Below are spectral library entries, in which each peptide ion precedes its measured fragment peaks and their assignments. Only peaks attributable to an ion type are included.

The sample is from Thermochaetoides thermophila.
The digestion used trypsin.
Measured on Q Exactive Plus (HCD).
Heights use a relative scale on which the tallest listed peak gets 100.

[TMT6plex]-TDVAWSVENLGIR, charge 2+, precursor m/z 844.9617
(158.092, 6) y1-17
(159.091, 8) W immonium
(175.118, 29) y1
(230.170, 46) tag ion
(271.176, 5) y2-17
(303.222, 9) a1
(328.197, 8) y3-17
(331.217, 17) b1
(345.223, 7) y3
(441.281, 4) y4-17
(446.243, 100) b2
(458.307, 8) y4
(517.317, 7) a3
(545.312, 33) b3
(555.324, 8) y5-17
(572.351, 30) y5
(588.354, 5) a4
(616.349, 48) b4
(701.395, 8) y6
(774.435, 8) a5
(800.462, 9) y7
(802.428, 27) b5
(835.955, 27) precursor-18^2
(836.456, 34) precursor-18^2 iso1
(861.466, 3) a6
(871.449, 12) b6-18
(887.493, 34) y8
(889.460, 23) b6
(970.520, 8) b7-18
(988.529, 11) b7
(1073.571, 33) y9
(1117.571, 20) b8
(1144.608, 43) y10
(1231.613, 15) b9
(1243.678, 53) y11
(1344.698, 5) b10
(1358.704, 20) y12
(1401.718, 6) b11
Reliability: 0.99

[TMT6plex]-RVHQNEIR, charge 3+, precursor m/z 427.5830
(110.071, 100) H immonium
(112.087, 16) R-17 immonium
(158.092, 22) y1-17
(175.119, 96) y1
(193.639, 16) b1^2
(230.170, 71) tag ion
(271.175, 13) y2-17
(288.202, 95) y2
(303.189, 16) b3-17^2
(311.702, 26) b3^2
(367.218, 13) b4-17^2
(375.731, 17) b4^2
(398.706, 10) y6^2
(417.245, 13) y3
(421.908, 40) precursor-17^3
(424.239, 18) b5-17^2
(432.752, 52) b5^2
(468.312, 53) b2-17
(488.761, 19) b6-17^2
(497.274, 75) b6^2
(514.259, 9) y4-17
(531.286, 43) y4
(605.372, 27) b3-17
(622.398, 8) b3
(641.336, 12) y5-18
(642.319, 28) y5-17
(659.346, 53) y5
(796.406, 19) y6
(895.474, 11) y7
Reliability: 0.99